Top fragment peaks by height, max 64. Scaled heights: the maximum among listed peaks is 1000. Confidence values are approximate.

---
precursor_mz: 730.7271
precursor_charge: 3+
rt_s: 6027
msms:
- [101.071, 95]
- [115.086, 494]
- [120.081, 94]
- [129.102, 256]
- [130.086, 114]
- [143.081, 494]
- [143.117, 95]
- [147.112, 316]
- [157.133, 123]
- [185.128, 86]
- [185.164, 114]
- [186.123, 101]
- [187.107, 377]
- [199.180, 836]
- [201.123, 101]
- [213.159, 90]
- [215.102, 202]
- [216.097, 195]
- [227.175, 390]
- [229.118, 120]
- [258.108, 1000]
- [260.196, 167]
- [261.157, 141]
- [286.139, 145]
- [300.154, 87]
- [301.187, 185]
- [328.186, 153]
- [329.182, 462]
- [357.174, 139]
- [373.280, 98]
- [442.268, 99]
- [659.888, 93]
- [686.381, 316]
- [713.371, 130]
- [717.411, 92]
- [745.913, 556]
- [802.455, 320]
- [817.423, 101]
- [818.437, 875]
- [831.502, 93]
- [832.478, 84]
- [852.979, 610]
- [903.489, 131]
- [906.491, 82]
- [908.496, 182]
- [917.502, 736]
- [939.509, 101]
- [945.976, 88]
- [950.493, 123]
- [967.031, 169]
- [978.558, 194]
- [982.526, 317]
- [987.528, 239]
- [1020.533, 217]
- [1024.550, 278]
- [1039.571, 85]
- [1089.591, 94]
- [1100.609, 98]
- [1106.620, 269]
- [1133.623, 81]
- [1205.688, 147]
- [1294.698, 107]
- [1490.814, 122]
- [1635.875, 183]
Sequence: AADVETLGDLVQFNKTDLLK 0.99
Formula: C97H160N24O33 | Mass error: +0.7 ppm | Precursor neutral mass: 2189.159 Da | Order not shown by the fragments: G8-D9, F13-D17
Matched peaks: 101.071 immonium Q; 115.086 a2; 120.081 immonium F; 129.102 y1-H2O; 130.086 y1-NH3; 143.081 b2; 147.112 y1; 185.164 int LV-CO; 187.107 int DV-CO; 201.123 int VE-CO; 213.159 int LV; 215.102 int DV; 229.118 int VE; 258.108 b3; 260.196 y2; 286.139 int ADV; 328.186 int DLV; 329.182 a4; 357.174 b4; 373.280 y3; 659.888 y11++; 745.913 y13++; 802.455 y14++; 852.979 y15++; 908.496 y16-H2O++; 917.502 y16++; 967.031 y17++; 978.558 y8; 1024.550 y18++; 1089.591 y9-NH3; 1106.620 y9; 1205.688 y10; 1490.814 y13
Likely co-fragmented peptide: ILSAGIPIMGHLGLMPQSINK (3+), giving 227.175 b2; 261.157 y2; 442.268 b5; 686.381 y6; 817.423 y7; 987.528 y9; 1100.609 y10; 1294.698 y12; 1635.875 y15

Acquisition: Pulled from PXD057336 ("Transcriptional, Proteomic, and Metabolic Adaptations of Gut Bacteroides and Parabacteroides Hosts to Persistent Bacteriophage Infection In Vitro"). Cleaved with trypsin. Recorded with HCD fragmentation (instrument: Orbitrap Exploris 480).